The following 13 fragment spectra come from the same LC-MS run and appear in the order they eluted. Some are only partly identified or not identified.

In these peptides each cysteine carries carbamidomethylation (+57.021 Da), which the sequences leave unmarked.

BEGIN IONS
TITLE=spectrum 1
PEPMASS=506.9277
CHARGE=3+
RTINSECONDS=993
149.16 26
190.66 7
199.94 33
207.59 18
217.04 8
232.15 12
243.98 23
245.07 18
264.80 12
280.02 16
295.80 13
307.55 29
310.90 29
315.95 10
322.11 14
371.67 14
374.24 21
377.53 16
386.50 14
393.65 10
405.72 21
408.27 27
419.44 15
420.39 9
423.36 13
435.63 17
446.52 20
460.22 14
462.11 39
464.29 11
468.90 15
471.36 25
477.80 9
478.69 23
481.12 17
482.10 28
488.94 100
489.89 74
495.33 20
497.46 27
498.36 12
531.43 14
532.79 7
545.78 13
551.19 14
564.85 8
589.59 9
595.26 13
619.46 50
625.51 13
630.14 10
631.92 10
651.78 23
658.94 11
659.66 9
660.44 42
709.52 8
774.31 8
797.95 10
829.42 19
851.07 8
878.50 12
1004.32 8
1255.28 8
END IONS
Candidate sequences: no reliable match

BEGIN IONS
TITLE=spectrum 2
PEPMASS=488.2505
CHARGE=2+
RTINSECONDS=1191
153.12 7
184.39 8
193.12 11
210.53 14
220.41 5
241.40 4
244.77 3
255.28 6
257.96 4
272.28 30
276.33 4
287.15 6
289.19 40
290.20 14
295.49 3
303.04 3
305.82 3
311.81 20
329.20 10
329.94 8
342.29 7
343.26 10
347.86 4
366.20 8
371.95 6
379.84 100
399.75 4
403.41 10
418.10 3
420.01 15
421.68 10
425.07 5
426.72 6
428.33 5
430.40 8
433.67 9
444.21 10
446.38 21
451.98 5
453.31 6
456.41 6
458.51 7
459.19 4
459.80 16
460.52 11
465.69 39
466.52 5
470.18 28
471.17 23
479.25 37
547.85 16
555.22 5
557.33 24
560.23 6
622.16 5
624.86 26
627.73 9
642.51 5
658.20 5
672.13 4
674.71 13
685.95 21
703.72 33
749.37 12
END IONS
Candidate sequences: no reliable match

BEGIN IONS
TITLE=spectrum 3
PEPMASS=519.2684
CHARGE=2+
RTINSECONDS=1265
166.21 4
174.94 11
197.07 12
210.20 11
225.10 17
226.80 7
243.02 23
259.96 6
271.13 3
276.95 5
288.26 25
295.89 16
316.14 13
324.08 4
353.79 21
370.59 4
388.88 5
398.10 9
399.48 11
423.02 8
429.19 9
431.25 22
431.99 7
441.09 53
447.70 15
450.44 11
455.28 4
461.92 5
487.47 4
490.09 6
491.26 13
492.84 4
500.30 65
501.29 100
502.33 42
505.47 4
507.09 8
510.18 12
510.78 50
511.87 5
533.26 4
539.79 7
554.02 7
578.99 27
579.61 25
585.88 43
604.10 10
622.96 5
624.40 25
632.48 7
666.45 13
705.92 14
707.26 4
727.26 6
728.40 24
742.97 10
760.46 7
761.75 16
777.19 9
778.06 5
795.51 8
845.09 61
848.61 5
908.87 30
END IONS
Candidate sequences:
- ELESYQLR (90%)
Molecular formula: C45H72N12O16; Theoretical neutral mass: 1036.5189 Da; Cleavages seen: 5 of 7; Taxon: Trichococcus patagoniensis
Interpreted peaks:
y1+: 174.94
b2-H2O+: 225.10
b2+: 243.02
y2+: 288.26
precursor-H2O++: 510.18
y4+: 579.61
y5+: 666.45
y6+: 795.51

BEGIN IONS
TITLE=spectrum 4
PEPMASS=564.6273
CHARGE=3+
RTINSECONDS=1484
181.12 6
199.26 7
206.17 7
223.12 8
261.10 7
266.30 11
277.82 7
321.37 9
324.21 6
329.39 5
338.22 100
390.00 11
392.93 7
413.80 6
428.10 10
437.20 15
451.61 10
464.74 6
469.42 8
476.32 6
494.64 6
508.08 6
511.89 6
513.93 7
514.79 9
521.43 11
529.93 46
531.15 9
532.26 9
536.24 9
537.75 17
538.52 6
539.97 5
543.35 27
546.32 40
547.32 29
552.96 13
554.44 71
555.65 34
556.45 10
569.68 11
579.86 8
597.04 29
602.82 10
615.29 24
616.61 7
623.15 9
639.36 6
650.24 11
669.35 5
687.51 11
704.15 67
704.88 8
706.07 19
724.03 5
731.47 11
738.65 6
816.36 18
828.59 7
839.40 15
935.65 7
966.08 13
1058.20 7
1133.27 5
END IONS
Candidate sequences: unknown

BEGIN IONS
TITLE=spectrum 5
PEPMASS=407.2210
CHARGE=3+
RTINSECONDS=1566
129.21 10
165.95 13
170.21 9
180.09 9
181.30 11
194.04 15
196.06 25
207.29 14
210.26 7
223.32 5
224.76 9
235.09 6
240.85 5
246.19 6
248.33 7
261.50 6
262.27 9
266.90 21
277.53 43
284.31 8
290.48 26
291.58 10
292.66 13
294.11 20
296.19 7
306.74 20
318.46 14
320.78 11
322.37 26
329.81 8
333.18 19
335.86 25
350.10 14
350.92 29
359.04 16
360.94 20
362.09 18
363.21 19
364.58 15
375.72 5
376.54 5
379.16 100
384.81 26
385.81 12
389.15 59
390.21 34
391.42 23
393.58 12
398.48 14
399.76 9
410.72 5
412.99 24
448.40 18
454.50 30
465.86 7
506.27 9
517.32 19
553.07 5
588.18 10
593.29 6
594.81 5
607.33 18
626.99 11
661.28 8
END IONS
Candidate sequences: no confident match

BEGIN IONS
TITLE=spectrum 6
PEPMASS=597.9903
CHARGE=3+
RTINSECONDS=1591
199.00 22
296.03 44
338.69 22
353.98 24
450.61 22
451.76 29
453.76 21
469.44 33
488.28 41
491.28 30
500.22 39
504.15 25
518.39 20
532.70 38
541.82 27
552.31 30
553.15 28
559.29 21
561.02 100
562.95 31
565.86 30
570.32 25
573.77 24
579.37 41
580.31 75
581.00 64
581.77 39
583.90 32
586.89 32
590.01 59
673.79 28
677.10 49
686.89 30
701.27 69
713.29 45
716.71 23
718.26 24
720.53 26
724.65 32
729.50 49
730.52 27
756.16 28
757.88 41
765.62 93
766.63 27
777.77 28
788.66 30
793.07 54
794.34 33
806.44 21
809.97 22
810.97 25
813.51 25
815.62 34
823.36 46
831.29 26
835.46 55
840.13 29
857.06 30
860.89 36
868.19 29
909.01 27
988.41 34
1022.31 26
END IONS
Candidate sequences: none found

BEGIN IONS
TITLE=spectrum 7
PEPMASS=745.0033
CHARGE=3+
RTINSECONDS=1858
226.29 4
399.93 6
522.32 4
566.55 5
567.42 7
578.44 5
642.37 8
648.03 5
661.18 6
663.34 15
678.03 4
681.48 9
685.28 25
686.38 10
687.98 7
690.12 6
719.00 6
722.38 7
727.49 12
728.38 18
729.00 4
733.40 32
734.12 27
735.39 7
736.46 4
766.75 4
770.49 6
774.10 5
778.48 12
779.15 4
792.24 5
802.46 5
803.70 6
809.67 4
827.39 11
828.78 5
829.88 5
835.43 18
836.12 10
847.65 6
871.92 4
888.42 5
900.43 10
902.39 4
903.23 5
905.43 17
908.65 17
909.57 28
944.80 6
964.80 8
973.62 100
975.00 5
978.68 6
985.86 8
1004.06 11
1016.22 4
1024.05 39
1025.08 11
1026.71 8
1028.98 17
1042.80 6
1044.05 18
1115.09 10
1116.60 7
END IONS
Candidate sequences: no confident match

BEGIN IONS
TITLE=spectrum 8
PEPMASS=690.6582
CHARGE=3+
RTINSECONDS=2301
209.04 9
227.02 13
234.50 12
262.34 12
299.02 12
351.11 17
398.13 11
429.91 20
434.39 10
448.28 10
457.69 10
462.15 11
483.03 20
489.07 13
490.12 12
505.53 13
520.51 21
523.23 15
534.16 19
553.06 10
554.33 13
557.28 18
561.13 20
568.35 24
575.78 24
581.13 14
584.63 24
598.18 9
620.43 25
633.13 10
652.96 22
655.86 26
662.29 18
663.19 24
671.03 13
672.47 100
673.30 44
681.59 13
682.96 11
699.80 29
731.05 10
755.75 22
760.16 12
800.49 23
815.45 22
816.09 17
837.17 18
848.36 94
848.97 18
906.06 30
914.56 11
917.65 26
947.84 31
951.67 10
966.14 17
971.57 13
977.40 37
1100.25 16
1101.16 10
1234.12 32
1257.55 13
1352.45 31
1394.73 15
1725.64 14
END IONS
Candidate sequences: no reliable match

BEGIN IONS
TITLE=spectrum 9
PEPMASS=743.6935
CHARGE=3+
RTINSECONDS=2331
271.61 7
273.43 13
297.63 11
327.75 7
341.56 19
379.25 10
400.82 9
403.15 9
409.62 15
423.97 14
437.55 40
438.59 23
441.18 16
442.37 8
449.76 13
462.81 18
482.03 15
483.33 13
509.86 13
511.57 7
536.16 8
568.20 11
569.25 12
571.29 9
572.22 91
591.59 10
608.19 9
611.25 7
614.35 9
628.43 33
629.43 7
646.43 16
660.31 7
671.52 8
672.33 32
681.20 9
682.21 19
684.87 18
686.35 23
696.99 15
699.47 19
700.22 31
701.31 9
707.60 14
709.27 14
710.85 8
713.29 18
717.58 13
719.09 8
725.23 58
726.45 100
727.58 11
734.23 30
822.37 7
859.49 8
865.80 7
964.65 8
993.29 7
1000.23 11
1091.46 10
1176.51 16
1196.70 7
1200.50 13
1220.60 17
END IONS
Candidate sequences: unidentified

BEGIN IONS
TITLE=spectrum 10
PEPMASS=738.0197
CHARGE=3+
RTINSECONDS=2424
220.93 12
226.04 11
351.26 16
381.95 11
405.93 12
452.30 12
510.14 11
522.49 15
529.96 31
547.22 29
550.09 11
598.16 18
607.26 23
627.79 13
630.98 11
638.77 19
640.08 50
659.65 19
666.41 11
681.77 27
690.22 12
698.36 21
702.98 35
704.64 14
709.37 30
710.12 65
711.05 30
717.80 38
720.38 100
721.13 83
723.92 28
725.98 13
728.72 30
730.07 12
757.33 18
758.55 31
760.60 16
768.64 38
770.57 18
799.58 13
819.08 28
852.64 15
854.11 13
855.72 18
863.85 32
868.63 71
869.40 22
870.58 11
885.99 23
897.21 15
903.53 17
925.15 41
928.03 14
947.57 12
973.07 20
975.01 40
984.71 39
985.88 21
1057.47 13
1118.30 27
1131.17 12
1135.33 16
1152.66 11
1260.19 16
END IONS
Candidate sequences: unidentified

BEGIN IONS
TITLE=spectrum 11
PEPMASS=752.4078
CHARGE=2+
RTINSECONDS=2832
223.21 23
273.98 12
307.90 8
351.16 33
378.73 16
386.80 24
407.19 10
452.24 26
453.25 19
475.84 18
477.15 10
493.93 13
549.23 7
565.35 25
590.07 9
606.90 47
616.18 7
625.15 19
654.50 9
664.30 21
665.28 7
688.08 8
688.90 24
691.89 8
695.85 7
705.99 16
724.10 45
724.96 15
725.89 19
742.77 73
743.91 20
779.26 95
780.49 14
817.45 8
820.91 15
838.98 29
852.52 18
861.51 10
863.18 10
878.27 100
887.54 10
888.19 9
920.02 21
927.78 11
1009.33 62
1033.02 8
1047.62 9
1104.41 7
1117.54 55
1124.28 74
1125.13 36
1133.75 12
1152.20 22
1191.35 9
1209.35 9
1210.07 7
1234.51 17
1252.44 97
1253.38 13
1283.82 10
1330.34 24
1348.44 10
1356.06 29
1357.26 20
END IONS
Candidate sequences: unassigned

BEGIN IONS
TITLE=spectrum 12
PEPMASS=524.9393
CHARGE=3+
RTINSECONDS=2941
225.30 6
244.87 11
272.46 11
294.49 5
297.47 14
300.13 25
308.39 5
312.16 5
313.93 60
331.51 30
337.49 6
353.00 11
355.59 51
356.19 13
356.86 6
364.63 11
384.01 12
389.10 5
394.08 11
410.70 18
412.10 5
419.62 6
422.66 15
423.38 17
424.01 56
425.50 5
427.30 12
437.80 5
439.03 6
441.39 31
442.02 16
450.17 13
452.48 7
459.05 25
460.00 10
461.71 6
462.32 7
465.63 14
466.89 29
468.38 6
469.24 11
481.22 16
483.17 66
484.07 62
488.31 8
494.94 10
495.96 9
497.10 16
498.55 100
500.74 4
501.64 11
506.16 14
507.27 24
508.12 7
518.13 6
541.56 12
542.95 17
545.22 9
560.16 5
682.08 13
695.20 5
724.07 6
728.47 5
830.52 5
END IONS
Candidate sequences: none found

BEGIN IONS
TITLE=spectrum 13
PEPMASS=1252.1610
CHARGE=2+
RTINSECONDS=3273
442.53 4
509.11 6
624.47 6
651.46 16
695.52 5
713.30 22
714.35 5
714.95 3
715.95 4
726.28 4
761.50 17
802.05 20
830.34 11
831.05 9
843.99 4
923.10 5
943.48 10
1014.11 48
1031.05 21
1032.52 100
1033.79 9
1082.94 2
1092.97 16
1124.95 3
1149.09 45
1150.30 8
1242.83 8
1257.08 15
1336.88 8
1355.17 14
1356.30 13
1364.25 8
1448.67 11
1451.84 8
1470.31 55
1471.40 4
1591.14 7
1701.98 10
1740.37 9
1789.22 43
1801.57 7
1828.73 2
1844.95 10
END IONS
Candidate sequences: unknown

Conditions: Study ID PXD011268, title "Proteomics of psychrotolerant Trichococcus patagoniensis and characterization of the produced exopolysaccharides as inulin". The sample comes from Trichococcus patagoniensis. Recorded for this sample: strain: DSM 18806T; material: cells; treatment: growth at 0 °C; extract: French press lysate, in-gel tryptic digest; fraction: gel slice b. The sample was digested using trypsin. Measured on LTQ Orbitrap (CID). Low-resolution MS/MS; allow 0.5 m/z on fragment masses.